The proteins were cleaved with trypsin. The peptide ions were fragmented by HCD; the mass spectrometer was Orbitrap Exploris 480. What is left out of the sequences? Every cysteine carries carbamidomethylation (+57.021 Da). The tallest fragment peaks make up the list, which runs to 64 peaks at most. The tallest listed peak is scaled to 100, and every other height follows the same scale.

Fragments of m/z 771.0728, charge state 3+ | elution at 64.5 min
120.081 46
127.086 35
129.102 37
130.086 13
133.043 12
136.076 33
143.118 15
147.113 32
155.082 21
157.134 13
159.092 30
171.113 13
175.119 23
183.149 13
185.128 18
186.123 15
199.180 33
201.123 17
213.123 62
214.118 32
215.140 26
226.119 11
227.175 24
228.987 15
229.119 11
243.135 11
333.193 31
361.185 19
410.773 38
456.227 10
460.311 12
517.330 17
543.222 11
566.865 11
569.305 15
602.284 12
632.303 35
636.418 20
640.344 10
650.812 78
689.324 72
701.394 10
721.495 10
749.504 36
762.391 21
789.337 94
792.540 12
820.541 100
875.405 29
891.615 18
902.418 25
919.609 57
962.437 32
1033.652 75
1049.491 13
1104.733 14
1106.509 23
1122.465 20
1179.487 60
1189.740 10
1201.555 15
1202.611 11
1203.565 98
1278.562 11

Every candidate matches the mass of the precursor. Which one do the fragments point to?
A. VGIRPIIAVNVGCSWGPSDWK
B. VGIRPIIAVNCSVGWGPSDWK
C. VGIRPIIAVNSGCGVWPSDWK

Choice A (VGIRPIIAVNVGCSWGPSDWK). Matched b and y ion counts: 19 for A, 14 for B and 12 for C.

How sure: confident, 99%
Identified fragments:
| m/z | ion |
|---|---|
| 820.541 | b8 |
| 1033.652 | b10 |
| 689.324 | y6 |
| 1179.487 | y10 |
| 919.609 | b9 |
| 410.773 | b8++ |
| 129.102 | a2 |
| 749.504 | b7 |
| 632.303 | y5 |
| 127.086 | int GP-CO |
| 199.180 | int II-CO |
| 962.437 | y8 |
| 214.118 | int VN |
| 147.113 | y1 |
| 333.193 | y2 |
| 159.092 | immonium W |
| 875.405 | y7 |
| 227.175 | int II |
| 155.082 | int GP |
| 636.418 | b6 |
| 1122.465 | y9 |
| 891.615 | a9 |
| 185.128 | int IA |
| 517.330 | b10++ |
| 143.118 | int GI-CO |
| 186.123 | int VN-CO |
| 130.086 | y1-NH3 |
| 157.134 | int IA-CO |
| 171.113 | int GI |
| 133.043 | immonium C(cam) |
| 460.311 | b9++ |
| 566.865 | b11++ |
| 1278.562 | y11 |
| 1189.740 | b12 |